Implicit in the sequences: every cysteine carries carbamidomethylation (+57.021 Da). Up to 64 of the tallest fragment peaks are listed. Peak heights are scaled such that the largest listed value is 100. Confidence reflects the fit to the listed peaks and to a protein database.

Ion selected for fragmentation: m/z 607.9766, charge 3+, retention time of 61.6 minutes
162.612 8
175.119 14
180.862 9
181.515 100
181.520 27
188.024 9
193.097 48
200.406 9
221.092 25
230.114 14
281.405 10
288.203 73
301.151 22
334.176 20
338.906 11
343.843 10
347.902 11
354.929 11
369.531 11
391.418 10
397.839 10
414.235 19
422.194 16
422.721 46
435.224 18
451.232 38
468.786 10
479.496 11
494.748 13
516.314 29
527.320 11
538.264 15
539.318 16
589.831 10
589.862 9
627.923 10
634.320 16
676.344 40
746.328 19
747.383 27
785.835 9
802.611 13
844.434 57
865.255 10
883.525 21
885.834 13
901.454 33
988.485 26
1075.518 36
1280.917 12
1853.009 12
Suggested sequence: GYITQALSSGPACLDLR
Match confidence: very strong
Modifications: only the fixed ones | Chemical formula: C78H128N22O26S | Monoisotopic mass: 1820.9091 Da | Error: -0.6 ppm | Explained intensity: 59% | Cleavages seen: 13 of 16 | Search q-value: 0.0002 | Protein's organism: Chlamydomonas reinhardtii | Order not fixed by the main ion series: G1-Y2, Q5-A6, L14-D15
Assignments: 175.119 y1; 288.203 y2; 516.314 y4; 676.344 y5; 747.383 y6; 844.434 y7; 422.721 y7^2; 901.454 y8; 451.232 y8^2; 988.485 y9; 494.748 y9^2; 1075.518 y10; 538.264 y10^2; 221.092 b2; 334.176 b3; 435.224 b4; 634.320 b6; 193.097 a2; 230.114 int(TQ); 301.151 int(TQA); 414.235 int(ITQA)

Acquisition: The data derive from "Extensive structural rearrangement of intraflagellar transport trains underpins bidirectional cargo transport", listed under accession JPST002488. Material from Chlamydomonas reinhardtii was analysed. The sample: strain: CC-4422 (dhc1b-3, mt+); genotype: dhc1b-3 temperature-sensitive dynein-2 heavy chain mutant; material: cilia; treatment: 34 °C for 10 hours, in situ DSSO cross-linking; medium: Tris-acetate-phosphate (TAP); extract: DSSO cross-linked peptides, size exclusion chromatography fraction; fraction: SEC C4. Proteolysis was carried out with trypsin. MS used: Orbitrap Eclipse.